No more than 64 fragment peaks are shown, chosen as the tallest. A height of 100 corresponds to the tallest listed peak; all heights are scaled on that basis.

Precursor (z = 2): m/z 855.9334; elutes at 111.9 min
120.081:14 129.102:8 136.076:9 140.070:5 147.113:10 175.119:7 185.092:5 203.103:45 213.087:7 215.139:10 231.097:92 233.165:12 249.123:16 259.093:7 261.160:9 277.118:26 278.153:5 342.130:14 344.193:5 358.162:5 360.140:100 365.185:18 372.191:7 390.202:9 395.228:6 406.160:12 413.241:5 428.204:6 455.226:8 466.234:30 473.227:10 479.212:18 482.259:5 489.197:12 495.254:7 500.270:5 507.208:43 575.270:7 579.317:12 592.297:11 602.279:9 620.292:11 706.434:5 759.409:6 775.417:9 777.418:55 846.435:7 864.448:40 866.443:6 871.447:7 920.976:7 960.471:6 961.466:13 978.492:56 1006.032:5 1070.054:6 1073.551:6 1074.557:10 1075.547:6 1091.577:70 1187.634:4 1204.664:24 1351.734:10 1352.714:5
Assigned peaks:
| m/z | ion |
|---|---|
| 360.140 | b3 |
| 231.097 | b2 |
| 1091.577 | y10 |
| 978.492 | y9 |
| 777.418 | y7 |
| 203.103 | a2 |
| 507.208 | b4 |
| 864.448 | y8 |
| 466.234 | y4 |
| 277.118 | internal EF |
| 1204.664 | y11 |
| 365.185 | y3 |
| 479.212 | a4 |
| 249.123 | internal EF-CO |
| 120.081 | F immonium |
| 342.130 | b3-H2O |
| 961.466 | y9-NH3 |
| 489.197 | b4-H2O |
| 233.165 | internal FI-CO |
| 406.160 | internal EEF |
| 579.317 | y5 |
| 592.297 | a5 |
| 620.292 | b5 |
| 147.113 | y1 |
| 1074.557 | y10-NH3 |
| 1351.734 | y12 |
| 215.139 | internal TL |
| 602.279 | b5-H2O |
| 390.202 | internal EFI |
| 261.160 | internal FI |
| 129.102 | y1-H2O |
| 259.093 | internal EE |
| 213.087 | b2-H2O |
| 846.435 | y8-H2O |
| 372.191 | internal EFI-H2O |
| 759.409 | y7-H2O |
| 278.153 | y2 |
| 500.270 | internal PTLTS |
| 185.092 | internal SP |
| 413.241 | internal PTLT |
| 1187.634 | y11-NH3 |
Top hit: TEEFIINSPTLTSMK, 99%
Precursor error: -1.4 ppm
Share of listed intensity explained: 86%
Cleavages seen: 12 of 14
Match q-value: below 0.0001
Neutral mass: 1709.852 Da
Order not fixed by the main ion series: T1-E2, P9-T10

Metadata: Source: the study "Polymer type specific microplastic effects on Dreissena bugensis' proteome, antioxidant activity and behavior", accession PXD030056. Species: Dreissena rostriformis bugensis. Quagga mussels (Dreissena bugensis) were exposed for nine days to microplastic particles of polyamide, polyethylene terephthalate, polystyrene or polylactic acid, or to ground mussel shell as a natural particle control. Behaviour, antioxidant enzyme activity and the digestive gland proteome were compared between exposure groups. Recorded for this sample: material: digestive gland. The peptides come from proteins digested with trypsin. The instrument used was Q Exactive HF-X.